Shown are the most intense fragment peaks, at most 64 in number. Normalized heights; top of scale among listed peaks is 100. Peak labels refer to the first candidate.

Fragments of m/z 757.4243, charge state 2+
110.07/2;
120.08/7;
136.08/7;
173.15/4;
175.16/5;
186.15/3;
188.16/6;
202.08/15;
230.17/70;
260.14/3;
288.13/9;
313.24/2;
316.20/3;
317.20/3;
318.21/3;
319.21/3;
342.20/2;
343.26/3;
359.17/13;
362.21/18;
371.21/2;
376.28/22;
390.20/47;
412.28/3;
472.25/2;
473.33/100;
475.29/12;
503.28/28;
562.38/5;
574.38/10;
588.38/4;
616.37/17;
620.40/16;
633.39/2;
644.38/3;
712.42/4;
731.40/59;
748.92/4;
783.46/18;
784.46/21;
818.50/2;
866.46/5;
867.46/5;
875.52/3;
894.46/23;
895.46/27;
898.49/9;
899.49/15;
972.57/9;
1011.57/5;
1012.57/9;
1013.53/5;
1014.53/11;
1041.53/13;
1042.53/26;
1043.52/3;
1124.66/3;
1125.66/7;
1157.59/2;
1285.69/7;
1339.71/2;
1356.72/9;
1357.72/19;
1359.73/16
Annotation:
- 473.33: y(2)
- 230.17: cleaved tag
- 731.40: b(4)
- 390.20: b(1)
- 503.28: b(2)
- 894.46: b(5)
- 376.28: y(1)
- 783.46: y(4)
- 362.21: a(1)
- 616.37: b(3)
- 620.40: y(3)
- 1041.53: b(6)
- 475.29: a(2)
- 898.49: y(5)
- 120.08: F immonium
- 136.08: Y immonium
- 867.46: a(5) 13C
- 1011.57: y(6)
- 1013.53: a(6)
- 866.46: a(5)
- 588.38: a(3)
- 1124.66: y(7)
- 342.20: int LID
Call: (tmt)-C(cam)LIDYFPK(tmt)
Certainty: 70%
Competing matches: (tmt)-C(cam)LLDYFPK(tmt) 30%
The I/L forms fit the peaks equally well.

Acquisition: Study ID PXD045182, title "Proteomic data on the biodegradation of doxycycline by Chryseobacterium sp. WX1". Organism(s): Chryseobacterium sp. P567. Proteolysis: trypsin. Instrument: Orbitrap Exploris 480, HCD.